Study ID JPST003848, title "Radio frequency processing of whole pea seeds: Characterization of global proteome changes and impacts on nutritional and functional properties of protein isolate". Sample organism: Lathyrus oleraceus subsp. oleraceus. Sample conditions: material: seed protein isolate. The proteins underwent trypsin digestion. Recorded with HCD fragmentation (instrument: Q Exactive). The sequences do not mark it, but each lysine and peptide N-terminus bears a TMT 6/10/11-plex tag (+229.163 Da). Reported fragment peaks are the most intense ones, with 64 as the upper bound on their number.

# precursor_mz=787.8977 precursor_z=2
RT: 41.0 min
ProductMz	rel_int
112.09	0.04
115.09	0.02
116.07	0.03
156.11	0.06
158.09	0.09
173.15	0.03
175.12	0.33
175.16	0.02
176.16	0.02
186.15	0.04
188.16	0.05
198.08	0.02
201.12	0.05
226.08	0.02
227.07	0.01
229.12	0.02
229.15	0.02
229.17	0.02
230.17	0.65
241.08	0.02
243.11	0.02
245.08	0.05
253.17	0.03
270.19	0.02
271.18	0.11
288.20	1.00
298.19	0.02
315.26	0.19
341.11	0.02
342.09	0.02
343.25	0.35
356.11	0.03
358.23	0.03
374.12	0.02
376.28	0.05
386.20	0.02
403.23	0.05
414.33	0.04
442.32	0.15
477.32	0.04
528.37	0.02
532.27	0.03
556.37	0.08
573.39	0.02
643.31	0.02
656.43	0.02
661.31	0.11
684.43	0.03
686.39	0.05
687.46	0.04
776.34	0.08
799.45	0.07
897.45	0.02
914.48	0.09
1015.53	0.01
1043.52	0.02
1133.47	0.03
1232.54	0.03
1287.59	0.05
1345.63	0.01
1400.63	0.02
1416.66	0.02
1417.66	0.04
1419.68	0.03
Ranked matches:
1. LVNQDDEEDLR	high, 99%
Molecular formula: C62[13C]4H108N17[15N]O26
Error: +1.4 ppm
Cleavages seen: 10 of 10
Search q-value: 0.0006
Measured neutral mass: 1573.781 Da
Termini: one end was not made by the enzyme
Order not shown by the fragments: none
Peak labels:
175.12,y1
288.20,y2
403.23,y3
532.27,y4
661.31,y5
776.34,y6
1133.47,y9
1232.54,y10
343.25,b1
442.32,b2
556.37,b3
684.43,b4
799.45,b5
914.48,b6
1043.52,b7
1287.59,b9
158.09,y1-NH3
270.19,y2-H2O
271.18,y2-NH3
386.20,y3-NH3
643.31,y5-H2O
897.45,b6-NH3
315.26,a1
414.33,a2
528.37,a3
656.43,a4
1015.53,a7
201.12,internal DL-CO
227.07,internal DE-H2O
229.12,internal DL
243.11,internal NQ
245.08,internal DE
356.11,internal DEE-H2O
374.12,internal DEE
112.09,immonium R-NH3
230.17,tag ion